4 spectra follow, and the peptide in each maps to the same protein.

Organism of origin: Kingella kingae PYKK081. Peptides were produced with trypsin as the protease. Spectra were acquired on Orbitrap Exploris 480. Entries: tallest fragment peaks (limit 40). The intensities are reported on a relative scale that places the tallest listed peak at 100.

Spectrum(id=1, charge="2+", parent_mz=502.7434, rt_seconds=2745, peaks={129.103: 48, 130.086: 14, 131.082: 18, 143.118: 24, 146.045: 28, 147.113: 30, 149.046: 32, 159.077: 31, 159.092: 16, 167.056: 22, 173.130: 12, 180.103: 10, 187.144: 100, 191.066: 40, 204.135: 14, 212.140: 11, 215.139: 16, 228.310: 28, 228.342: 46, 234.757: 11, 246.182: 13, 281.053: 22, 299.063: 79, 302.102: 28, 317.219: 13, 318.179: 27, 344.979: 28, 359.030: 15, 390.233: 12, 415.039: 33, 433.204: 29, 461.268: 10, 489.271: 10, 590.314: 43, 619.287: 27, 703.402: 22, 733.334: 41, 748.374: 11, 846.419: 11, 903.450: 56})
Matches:
1. TGLNWDNGK (confidence 99%)
Assigned peaks:
| m/z | ion |
|---|---|
| 129.10 | y1-18 |
| 130.09 | y1-17 |
| 131.08 | a2 |
| 147.11 | y1 |
| 159.08 | b2 |
| 159.09 | imm. W |
| 204.14 | y2 |
| 318.18 | y3 |
| 433.20 | y4 |
| 619.29 | y5 |
| 733.33 | y6 |
| 846.42 | y7 |
| 903.45 | y8 |

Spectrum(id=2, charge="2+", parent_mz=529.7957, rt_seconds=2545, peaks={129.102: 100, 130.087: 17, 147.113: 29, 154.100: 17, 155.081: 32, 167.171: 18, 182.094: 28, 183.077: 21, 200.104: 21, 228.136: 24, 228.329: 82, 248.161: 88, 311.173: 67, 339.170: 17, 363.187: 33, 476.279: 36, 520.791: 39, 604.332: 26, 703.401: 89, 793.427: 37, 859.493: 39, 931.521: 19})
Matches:
1. QAGVVQLDTK (confidence 99%)
Assigned peaks:
| m/z | ion |
|---|---|
| 129.10 | y1-18 |
| 130.09 | y1-17 |
| 147.11 | y1 |
| 182.09 | b2-18 |
| 183.08 | b2-17 |
| 200.10 | b2 |
| 228.14 | internal VQ |
| 248.16 | y2 |
| 339.17 | b4-17 |
| 363.19 | y3 |
| 520.79 | precursor-18^2 |
| 604.33 | y5 |
| 703.40 | y6 |
| 793.43 | b8-18 |
| 859.49 | y8 |

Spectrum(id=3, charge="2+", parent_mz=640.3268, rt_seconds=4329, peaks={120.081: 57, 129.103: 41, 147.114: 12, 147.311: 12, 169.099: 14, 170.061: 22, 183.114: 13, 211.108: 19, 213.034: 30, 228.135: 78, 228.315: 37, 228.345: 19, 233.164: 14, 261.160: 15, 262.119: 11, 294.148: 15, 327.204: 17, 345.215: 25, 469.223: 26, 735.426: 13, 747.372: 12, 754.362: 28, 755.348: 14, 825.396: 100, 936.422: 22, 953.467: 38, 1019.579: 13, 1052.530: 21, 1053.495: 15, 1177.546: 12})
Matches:
1. LNVQAGLDYMR (confidence 99%)
Assigned peaks:
| m/z | ion |
|---|---|
| 211.11 | b2-17 |
| 228.14 | b2 |
| 327.20 | b3 |
| 469.22 | y3 |
| 754.36 | y6 |
| 825.40 | y7 |
| 936.42 | y8-17 |
| 953.47 | y8 |
| 1052.53 | y9 |

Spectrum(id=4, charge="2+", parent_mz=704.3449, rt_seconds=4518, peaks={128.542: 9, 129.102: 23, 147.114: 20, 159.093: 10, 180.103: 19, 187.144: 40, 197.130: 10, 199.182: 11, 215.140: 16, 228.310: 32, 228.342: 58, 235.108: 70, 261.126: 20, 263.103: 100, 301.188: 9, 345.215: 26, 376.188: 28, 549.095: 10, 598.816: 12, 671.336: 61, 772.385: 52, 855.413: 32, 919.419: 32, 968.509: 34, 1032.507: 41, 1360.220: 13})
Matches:
1. DFILM(ox)TPDASGPK (confidence 99%)
Assigned peaks:
| m/z | ion |
|---|---|
| 129.10 | y1-18 |
| 147.11 | y1 |
| 235.11 | a2 |
| 261.13 | internal LM(ox) |
| 263.10 | b2 |
| 301.19 | y3 |
| 376.19 | b3 |
| 671.34 | y7 |
| 772.39 | y8 |
| 919.42 | y9 |
| 968.51 | y10-64 |
| 1032.51 | y10 |

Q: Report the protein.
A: Colicin I receptor (cirA, A0AAX2J524).

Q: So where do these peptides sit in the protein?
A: QAGVVQLDTK (39-48), LNVQAGLDYMR (321-331), DFILMTPDASGPK (471-483), TGLNWDNGK (534-542).

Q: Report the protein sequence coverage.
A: They cover 7% of the protein, 43 of its 639 residues.